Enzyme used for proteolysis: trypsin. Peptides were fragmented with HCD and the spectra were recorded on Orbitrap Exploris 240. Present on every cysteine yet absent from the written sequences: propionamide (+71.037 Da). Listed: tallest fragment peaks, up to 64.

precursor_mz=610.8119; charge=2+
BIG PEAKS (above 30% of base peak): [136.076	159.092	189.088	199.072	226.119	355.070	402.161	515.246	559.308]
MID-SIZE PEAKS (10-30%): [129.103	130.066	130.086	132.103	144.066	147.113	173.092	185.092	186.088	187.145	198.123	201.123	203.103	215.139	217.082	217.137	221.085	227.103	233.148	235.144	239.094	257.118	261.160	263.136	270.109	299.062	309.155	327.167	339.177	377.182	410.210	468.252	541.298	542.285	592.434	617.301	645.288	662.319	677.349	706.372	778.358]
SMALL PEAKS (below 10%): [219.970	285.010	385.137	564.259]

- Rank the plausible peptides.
  #1 DTANLFPQTTL (prob. 99%)

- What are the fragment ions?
  132.103 y1 | 189.088 a2 | 199.072 b2-18 | 215.139 y2-18 | 217.082 b2 | 233.148 y2 | 270.109 b3-18 | 309.155 PQT-18 internal | 327.167 PQT internal | 385.137 b4-17 | 402.161 b4 | 515.246 b5 | 541.298 y5-18 | 542.285 y5-17 | 559.308 y5 | 645.288 b6-17 | 662.319 b6 | 706.372 y6

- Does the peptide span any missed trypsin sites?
  None were missed.

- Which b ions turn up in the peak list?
  b2, b4, b5 and b6.